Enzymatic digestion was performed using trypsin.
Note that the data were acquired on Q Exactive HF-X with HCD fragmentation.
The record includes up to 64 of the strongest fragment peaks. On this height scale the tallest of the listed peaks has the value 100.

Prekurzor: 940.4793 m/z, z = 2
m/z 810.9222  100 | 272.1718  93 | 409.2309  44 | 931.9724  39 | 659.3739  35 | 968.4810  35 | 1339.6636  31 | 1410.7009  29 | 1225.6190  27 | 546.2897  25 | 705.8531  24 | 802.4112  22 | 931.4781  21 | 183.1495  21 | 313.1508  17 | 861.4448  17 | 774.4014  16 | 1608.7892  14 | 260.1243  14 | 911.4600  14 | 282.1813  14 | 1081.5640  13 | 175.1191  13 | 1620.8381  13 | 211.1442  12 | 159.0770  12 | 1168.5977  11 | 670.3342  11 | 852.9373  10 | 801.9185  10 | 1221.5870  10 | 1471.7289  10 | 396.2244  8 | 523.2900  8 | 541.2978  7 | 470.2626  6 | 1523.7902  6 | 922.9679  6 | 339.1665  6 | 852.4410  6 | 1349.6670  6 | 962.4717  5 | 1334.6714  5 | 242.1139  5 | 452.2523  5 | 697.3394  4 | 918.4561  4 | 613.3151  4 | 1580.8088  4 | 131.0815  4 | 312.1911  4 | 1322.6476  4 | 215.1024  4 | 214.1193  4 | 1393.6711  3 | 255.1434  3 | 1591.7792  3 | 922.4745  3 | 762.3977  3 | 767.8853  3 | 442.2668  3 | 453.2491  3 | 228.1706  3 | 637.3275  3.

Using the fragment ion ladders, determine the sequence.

From precursor m/z 940.4793 and charge 2+, the neutral mass comes to 1878.944 Da.

y series, read from the C-terminus, beginning at water plus a proton (19.018):
y1 175.1191: +156.1013 = R
y2 272.1718: +97.0527 = P
y3 409.2309: +137.0591 = H
y4 546.2897: +137.0588 = H
y5 659.3739: +113.0842 = L/I
y6 774.4014: +115.0275 = D
y7 911.4600: +137.0586 = H
y8 968.4810: +57.0210 = G
y9 1081.5640: +113.0830 = L/I
y10 1168.5977: +87.0337 = S
y11 1225.6190: +57.0213 = G
y12 1339.6636: +114.0446 = N
y13 1410.7009: +71.0373 = A
y14 1523.7902: +113.0893 = L/I
y15 1620.8381: +97.0479 = P
Between the last y ion and the whole peptide (MH+): 259.11 = a gap (could be C(+57.02) + V, or M + Q, in either order)

Starting from a proton (1.007), the b series reads from the N-terminus:
b2 159.0770: +158.0697 = a gap (could be A + S, or G + T, in either order)
b3 260.1243: +101.0473 = T
b5 470.2626: +210.1383 = a gap (could be L/I + P, in either order)
b6 541.2978: +71.0352 = A
b ion 1221.5870: +680.2892 = a stretch of undetermined residues
b ion 1334.6714: +113.0844 = L/I
b ion 1471.7289: +137.0575 = H
b ion 1608.7892: +137.0603 = H
Last b -> MH+ - H2O (whole peptide): 253.15 = a gap (could be P + R, in either order)

Putting the steps together: (158.0697 Da)TPLANGSLGHDLHHPR. This is not a full sequence. Any L could be I.

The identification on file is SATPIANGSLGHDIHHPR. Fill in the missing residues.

SA accounts for the 158.0697 gap (calc. 158.069).
The peptide's calculated mass is 1878.945 Da.

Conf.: almost certain
Marked peaks:
| m/z | ion |
|---|---|
| 131.0815 | a(2) |
| 159.0770 | b(2) |
| 175.1191 | y(1) |
| 183.1495 | PI-28 internal |
| 211.1442 | PI internal |
| 242.1139 | b(3)-18 |
| 255.1434 | y(2)-17 |
| 260.1243 | b(3) |
| 272.1718 | y(2) |
| 282.1813 | PIA internal |
| 312.1911 | TPI internal |
| 339.1665 | b(4)-18 |
| 396.2244 | PIAN internal |
| 409.2309 | y(3) |
| 442.2668 | a(5) |
| 452.2523 | b(5)-18 |
| 453.2491 | PIANG internal |
| 470.2626 | b(5) |
| 523.2900 | b(6)-18 |
| 541.2978 | b(6) |
| 546.2897 | y(4) |
| 613.3151 | y(11)^2 |
| 637.3275 | b(7)-18 |
| 659.3739 | y(5) |
| 670.3342 | y(12)^2 |
| 697.3394 | y(13)-17^2 |
| 705.8531 | y(13)^2 |
| 762.3977 | y(14)^2 |
| 774.4014 | y(6) |
| 801.9185 | y(15)-18^2 |
| 802.4112 | y(15)-17^2 |
| 810.9222 | y(15)^2 |
| 852.4410 | y(16)-18^2 |
| 852.9373 | y(16)-17^2 |
| 861.4448 | y(16)^2 |
| 911.4600 | y(7) |
| 931.4781 | p-18^2 |
| 931.9724 | p-17^2 |
| 968.4810 | y(8) |
| 1081.5640 | y(9) |
| 1168.5977 | y(10) |
| 1221.5870 | b(13) |
| 1225.6190 | y(11) |
| 1322.6476 | y(12)-17 |
| 1334.6714 | b(14) |
| 1339.6636 | y(12) |
| 1393.6711 | y(13)-17 |
| 1410.7009 | y(13) |
| 1471.7289 | b(15) |
| 1523.7902 | y(14) |
| 1608.7892 | b(16) |
| 1620.8381 | y(15) |